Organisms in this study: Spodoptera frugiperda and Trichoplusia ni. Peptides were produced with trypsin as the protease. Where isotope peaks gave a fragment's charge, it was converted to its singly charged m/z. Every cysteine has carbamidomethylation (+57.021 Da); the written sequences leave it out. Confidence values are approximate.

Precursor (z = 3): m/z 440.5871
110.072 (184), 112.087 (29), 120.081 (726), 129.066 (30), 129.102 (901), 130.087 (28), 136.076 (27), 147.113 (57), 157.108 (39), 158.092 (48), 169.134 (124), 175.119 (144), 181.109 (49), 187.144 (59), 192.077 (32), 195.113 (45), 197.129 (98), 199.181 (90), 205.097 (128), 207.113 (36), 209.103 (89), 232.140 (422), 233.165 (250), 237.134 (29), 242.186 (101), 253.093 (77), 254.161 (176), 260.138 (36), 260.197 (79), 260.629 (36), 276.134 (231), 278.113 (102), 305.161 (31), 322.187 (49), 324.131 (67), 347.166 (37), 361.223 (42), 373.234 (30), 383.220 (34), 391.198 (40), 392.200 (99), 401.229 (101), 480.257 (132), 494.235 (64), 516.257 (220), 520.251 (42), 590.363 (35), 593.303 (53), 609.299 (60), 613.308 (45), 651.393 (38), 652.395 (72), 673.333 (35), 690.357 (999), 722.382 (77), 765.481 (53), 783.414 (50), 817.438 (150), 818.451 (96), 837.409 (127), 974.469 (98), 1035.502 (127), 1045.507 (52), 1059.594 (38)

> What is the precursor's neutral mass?
1318.739 Da, calculated as (m/z − 1.00728) × 3.

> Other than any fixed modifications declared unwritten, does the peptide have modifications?
No.

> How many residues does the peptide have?
12 residues long.

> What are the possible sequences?
- IFGALKPVFDGR, probability 0.99

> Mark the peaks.
immonium R-NH3 at 112.09, immonium F at 120.08, y1-H2O at 157.11, y1-NH3 at 158.09, y1 at 175.12, y2 at 232.14, a2 at 233.17, int FGA at 276.13, y3 at 347.17, y4 at 494.24, y5 at 593.30, y6-NH3 at 673.33, y6 at 690.36, y7 at 818.45, y10 at 1059.59

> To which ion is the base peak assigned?
m/z 690.357 is assigned as y6, that is, the last 6 residues (PVFDGR), charge 1+.